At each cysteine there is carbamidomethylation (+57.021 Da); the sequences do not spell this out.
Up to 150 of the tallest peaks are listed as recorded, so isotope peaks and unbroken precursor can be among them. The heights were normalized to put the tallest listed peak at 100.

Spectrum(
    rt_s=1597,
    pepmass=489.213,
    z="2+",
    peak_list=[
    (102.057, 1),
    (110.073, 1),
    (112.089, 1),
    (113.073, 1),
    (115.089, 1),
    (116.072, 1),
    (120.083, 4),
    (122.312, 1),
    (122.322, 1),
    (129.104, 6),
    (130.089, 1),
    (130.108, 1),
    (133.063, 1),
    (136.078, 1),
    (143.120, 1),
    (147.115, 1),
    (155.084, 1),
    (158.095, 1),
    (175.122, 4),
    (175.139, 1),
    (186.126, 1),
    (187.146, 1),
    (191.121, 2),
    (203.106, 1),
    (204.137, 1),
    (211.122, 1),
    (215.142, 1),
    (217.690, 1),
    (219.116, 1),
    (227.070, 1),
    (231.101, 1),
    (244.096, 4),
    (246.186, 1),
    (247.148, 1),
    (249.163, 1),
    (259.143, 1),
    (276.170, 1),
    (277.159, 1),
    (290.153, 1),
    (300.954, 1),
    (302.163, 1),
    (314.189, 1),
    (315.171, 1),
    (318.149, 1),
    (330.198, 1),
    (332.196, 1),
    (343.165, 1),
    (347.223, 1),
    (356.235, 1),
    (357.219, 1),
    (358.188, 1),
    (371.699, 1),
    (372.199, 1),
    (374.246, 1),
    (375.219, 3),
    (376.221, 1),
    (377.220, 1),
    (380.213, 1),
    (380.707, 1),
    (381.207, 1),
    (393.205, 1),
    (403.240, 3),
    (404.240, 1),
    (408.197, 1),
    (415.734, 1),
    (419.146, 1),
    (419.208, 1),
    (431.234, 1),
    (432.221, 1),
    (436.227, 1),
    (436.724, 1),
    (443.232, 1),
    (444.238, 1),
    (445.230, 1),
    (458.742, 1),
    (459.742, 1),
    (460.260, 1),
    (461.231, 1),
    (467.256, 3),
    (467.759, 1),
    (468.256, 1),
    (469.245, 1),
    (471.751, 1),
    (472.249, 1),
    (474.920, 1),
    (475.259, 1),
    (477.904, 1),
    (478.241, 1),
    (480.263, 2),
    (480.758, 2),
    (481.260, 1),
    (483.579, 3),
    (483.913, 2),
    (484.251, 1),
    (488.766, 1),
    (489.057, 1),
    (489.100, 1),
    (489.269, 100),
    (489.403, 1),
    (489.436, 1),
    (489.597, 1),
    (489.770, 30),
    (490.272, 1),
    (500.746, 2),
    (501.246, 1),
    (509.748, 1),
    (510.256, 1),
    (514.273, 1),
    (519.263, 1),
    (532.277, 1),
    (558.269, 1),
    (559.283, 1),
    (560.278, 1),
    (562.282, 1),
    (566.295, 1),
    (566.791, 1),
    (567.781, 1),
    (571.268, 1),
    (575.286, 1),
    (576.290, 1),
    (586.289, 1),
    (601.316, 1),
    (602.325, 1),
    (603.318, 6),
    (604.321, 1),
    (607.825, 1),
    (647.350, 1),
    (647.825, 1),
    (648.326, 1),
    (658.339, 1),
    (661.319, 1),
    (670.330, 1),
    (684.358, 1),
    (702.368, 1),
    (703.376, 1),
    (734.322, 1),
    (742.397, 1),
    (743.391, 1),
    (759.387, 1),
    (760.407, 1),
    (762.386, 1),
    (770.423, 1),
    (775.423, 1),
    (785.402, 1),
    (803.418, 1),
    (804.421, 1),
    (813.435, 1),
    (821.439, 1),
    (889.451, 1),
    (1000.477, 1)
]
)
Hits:
  DQYYNM(+15.99)K	favoured
Peak assignments:
- immonium Y, 136.078
- y1, 147.115
- b2-17, 227.070
- b2, 244.096
- y3, 408.197
- y5, 734.322

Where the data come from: Conditions of this sample: material: bacterial cells; medium: meat simulation medium; time: exponential growth phase. Enzyme: trypsin. The spectra come from Q Exactive HF-X, and fragmentation was by HCD.